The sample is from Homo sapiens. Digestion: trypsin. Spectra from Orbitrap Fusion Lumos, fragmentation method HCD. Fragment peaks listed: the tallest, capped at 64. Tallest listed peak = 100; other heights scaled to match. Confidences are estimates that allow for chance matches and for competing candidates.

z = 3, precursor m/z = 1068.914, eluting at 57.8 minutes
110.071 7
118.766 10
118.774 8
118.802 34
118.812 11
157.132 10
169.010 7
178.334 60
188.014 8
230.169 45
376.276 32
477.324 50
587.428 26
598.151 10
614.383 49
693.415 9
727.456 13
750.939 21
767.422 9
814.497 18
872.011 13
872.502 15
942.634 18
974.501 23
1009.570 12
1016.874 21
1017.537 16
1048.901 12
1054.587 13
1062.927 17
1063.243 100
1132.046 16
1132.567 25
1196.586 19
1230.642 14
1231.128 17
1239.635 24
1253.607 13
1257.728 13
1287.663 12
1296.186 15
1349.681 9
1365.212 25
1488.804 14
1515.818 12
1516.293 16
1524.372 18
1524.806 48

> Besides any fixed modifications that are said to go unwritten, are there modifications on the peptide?
Yes. What should be reported: a TMT 6/10/11-plex tag on the N-terminus, a TMT 6/10/11-plex tag on K1 and a TMT 6/10/11-plex tag on K22.

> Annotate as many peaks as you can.
376.276,y1
477.324,y2
614.383,y3
727.456,y4
814.497,y5
974.501,y15 2+
1132.046,y18 2+
1196.586,y19 2+
587.428,b1
942.634,b4
1257.728,b7
750.939,b9 2+
872.011,b11 2+
1009.570,b14 2+
1239.635,b18 2+
1296.186,b19 2+
1230.642,b18-H2O 2+
1231.128,b18-NH3 2+
1287.663,b19-NH3 2+
1062.927,precursor-H2O 3+
1063.243,precursor-NH3 3+
110.071,H immonium
230.169,whole tag

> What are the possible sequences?
[TMT6plex]-K[TMT6plex]LLEGEESRLESGMQNMSIHTK[TMT6plex] [99%]

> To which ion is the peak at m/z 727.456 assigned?
m/z 727.456 = y4; the last 4 residues (IHTK), charge 1+.

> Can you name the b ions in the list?
b1, b4, b7, b9, b11, b14, b18 and b19.